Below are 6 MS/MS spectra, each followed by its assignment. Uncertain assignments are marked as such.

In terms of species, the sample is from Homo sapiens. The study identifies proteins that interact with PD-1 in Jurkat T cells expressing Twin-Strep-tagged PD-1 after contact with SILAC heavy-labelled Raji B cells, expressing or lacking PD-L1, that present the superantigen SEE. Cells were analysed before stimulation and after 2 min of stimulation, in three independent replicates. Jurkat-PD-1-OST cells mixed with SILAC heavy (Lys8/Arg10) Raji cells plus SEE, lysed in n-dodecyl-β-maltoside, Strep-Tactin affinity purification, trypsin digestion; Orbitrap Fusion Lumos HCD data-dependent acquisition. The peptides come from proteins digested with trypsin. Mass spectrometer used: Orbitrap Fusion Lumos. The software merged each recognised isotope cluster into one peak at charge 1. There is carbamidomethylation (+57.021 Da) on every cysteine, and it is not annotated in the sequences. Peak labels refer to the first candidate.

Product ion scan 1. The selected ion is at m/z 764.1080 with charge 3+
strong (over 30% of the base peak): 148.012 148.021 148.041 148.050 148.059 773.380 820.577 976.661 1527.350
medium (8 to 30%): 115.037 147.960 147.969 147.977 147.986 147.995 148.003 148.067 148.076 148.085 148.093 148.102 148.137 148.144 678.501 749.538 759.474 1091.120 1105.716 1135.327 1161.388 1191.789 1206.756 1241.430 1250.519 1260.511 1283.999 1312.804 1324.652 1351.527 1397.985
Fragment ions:
mz,ion
678.50,y6
749.54,y7 +A
820.58,y8 +A
976.66,y10 +GV
1105.72,y11 +E
1206.76,y12 +T
759.47,y15^2 +PTI
773.38,b8
Top candidate: AASQSTQVPTITEGVAAALLLLK[+8.0142], strong, 90%

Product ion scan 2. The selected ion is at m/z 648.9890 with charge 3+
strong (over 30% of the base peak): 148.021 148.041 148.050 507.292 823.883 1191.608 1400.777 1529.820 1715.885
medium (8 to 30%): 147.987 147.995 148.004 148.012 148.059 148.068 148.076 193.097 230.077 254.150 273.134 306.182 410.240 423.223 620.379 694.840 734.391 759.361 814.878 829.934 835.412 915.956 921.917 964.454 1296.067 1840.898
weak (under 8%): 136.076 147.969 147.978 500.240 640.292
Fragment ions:
mz,ion
410.24,y4
507.29,y5 +P
254.15,y5^2
620.38,y6 +L
1400.78,y13
1529.82,y14 +E
829.93,y15^2 +E
1715.89,y16 +G
915.96,y17^2 +D
230.08,b2 +ND
759.36,b14-H2O^2
823.88,b16-NH3^2
Top candidate: NDGEESTDR[+10.0083]TPLLPGAPR[+10.0083], strong, 90%

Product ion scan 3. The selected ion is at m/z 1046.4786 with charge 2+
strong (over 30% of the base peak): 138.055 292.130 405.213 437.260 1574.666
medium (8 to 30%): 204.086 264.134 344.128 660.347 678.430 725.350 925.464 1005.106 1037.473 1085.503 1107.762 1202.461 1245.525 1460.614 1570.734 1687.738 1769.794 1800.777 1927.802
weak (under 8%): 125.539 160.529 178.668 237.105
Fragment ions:
mz,ion
437.26,y4
725.35,y6 +CQ
925.46,y8 +SL
1085.50,y9 +C
1245.53,y10 +C
1460.61,y12 +SQ
1574.67,y13 +N
1687.74,y14 +I
292.13,b2 +QY
405.21,b3 +L
264.13,a2
1037.47,precursor-H2O^2
Top candidate: QYLINSQCCSLCQPGQK[+8.0142], very strong, 99%

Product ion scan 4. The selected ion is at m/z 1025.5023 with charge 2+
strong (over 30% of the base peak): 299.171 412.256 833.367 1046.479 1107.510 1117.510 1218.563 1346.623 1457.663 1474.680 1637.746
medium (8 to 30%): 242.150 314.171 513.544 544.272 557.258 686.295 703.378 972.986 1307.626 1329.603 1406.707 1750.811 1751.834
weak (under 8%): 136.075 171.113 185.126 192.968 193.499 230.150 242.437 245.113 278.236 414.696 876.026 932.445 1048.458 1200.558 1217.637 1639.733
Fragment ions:
mz,ion
1218.56,y10
1346.62,y11 +Q
1474.68,y12 +Q
1750.81,y14 +EF
171.11,b2 +GL
299.17,b3 +Q
1200.56,y10-H2O
1329.60,y11-NH3
1457.66,y12-NH3
557.26,b5-H2O
686.30,b6-NH3
242.15,int LQ
Top candidate: GLQEFQQEMEPKLSCPK as its M+1 isotope, weak, 40%

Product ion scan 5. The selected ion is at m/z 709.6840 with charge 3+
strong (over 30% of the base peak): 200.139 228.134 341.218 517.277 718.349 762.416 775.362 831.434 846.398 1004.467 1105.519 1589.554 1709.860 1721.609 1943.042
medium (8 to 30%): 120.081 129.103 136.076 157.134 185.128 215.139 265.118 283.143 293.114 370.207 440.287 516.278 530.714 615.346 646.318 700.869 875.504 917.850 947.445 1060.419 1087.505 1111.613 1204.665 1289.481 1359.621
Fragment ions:
mz,ion
185.13,y1 +R[+10.0083]
370.21,y3 +AN
517.28,y4 +F
646.32,y5 +E
775.36,y6 +E
846.40,y7 +A
947.45,y8 +T
1004.47,y9 +G
1105.52,y10 +T
228.13,b2 +NI
341.22,b3 +I
440.29,b4 +V
1087.51,y10-H2O
1359.62,y13-H2O
200.14,a2
120.08,Imm-F
136.08,Imm-Y
Top candidate: NIIVFYGSQTGTAEEFANR[+10.0083], very strong, 99%

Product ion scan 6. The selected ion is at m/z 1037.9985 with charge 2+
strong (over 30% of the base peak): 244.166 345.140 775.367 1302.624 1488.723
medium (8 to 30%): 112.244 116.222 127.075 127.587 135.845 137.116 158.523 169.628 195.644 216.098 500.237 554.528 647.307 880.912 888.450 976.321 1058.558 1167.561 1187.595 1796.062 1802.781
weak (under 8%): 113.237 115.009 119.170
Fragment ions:
mz,ion
500.24,y4
647.31,y5 +F
775.37,y6 +Q
888.45,y7 +L
1058.56,y9 +GL
1187.60,y10 +E
1302.62,y11 +D
1488.72,y13 +SV
216.10,b2 +SQ
345.14,b3 +E
137.12,y1-H2O
Top candidate: SQELESVDEGLLQFCANK[+8.0142], very strong, 99%